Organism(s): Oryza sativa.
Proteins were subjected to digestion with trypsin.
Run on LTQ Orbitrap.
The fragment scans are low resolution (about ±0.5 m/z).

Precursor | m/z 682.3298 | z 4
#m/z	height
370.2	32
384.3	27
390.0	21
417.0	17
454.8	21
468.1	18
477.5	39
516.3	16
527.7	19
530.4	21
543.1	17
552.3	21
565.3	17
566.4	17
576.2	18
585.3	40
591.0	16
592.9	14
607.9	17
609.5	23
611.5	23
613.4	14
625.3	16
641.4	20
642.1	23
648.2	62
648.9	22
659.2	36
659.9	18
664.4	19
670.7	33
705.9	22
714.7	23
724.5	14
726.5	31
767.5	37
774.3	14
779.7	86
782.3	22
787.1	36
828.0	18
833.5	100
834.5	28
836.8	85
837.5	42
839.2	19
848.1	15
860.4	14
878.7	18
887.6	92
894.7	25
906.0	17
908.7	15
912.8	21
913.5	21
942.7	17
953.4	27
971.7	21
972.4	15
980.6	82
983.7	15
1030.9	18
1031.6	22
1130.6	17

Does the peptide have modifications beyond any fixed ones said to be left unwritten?
No.

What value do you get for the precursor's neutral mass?
Taking the proton mass 1.00728 off the m/z and then multiplying by 4 gives 2725.290 Da.

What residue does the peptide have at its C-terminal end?
Lysine (K).

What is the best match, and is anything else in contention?
KVHMDGVGETDFEIHPEEITDSIK, probability 0.99

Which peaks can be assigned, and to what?
384.3 is b7++, 477.5 is b9++, 611.5 is b5, 659.2 is b12++, 705.9 is y12++, 767.5 is b7, 779.7 is y13++, 836.8 is y14++, 887.6 is y15++, 980.6 is y17++, 1031.6 is y9

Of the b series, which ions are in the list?
b5, b7, b9 and b12.